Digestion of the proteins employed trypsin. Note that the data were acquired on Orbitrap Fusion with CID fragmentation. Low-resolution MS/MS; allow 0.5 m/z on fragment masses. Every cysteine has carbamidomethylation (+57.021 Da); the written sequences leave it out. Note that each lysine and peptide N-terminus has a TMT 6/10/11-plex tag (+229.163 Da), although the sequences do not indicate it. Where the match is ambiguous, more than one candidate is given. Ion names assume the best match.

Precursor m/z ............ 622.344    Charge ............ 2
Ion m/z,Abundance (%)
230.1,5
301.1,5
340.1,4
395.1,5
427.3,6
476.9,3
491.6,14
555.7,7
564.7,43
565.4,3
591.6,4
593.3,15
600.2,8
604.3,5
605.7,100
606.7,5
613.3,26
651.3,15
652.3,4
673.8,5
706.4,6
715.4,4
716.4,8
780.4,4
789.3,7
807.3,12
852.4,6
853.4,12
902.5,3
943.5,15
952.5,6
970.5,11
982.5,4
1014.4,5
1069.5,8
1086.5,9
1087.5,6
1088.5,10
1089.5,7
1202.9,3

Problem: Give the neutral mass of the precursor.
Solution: It is 1242.673 Da, since (m/z − 1.00728) × 2 gives that value.

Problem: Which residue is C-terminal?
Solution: Arginine, symbol R.

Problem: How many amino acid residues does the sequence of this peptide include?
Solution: The peptide has 8 residues.

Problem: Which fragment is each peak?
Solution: [(651.3, "y5+"), (780.4, "y6+ +E"), (943.5, "y7+ +Y"), (301.1, "b1+ +A"), (593.3, "b3+ +YE"), (706.4, "b4+ +I"), (807.3, "b5+ +T"), (970.5, "b6+ +Y"), (1069.5, "b7+ +V"), (789.3, "b5-H2O+"), (952.5, "b6-H2O+"), (613.3, "p-H2O++"), (652.3, "y5+ isotope")]

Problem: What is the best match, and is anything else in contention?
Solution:
1) AYEITYVR 99%

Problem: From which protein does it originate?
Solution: Laminin subunit gamma-3 (LAMC3, Q9Y6N6), residues 127 to 134.

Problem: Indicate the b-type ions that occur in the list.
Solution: b1, b3, b4, b5, b6 and b7.

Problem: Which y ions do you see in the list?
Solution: y5, y6 and y7.

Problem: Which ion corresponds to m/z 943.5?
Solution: m/z 943.5 is due to y7+, that is, the last 7 residues (YEITYVR), charge 1+.